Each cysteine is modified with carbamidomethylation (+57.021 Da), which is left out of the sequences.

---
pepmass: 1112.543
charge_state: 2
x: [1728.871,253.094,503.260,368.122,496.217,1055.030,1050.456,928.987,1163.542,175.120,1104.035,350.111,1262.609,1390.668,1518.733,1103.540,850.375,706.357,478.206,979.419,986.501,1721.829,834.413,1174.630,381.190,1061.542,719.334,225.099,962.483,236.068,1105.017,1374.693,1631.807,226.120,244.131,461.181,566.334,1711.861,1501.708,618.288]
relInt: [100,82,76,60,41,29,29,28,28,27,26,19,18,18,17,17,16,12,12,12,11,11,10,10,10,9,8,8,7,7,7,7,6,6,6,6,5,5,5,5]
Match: DHDKPIQQVIAEMTDGGVDR 0.99
PTMs: none
Elemental formula: C92H150N28O34S
Monoisotopic mass: 2223.0590 Da
Backbone bonds with an ion: 16 of 19
Fragment matches: [(1728.871, "y16"), (253.094, "b2"), (503.260, "y5"), (368.122, "b3"), (496.217, "b4"), (1055.030, "y19++"), (1050.456, "y10"), (928.987, "y17++"), (1163.542, "y11"), (175.120, "y1"), (1104.035, "parent-NH3++"), (350.111, "b3-H2O"), (1262.609, "y12"), (1390.668, "y13"), (1518.733, "y14"), (1103.540, "parent-H2O++"), (850.375, "y8"), (706.357, "b6"), (478.206, "b4-H2O"), (979.419, "y9"), (986.501, "y18++"), (1721.829, "b15"), (834.413, "b7"), (1174.630, "b10"), (381.190, "int(HDK)"), (1061.542, "b9"), (719.334, "y7"), (225.099, "a2"), (962.483, "b8"), (1374.693, "b12"), (1631.807, "y15"), (244.131, "int(DK)"), (566.334, "int(PIQQV)"), (1711.861, "y16-NH3"), (1501.708, "y14-NH3"), (618.288, "y6")]

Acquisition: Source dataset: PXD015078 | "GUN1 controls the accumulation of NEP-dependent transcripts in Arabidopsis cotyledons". Sample from Arabidopsis thaliana. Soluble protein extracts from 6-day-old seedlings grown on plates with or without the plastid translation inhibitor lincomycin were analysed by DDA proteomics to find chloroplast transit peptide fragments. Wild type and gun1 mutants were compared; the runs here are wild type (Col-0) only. Sample conditions: strain: Col-0; genotype: wild type; material: seedlings (cotyledons); treatment: lincomycin; time: 6 days after sowing; extract: soluble protein fraction. Protease used: trypsin. MS/MS acquired on Q Exactive.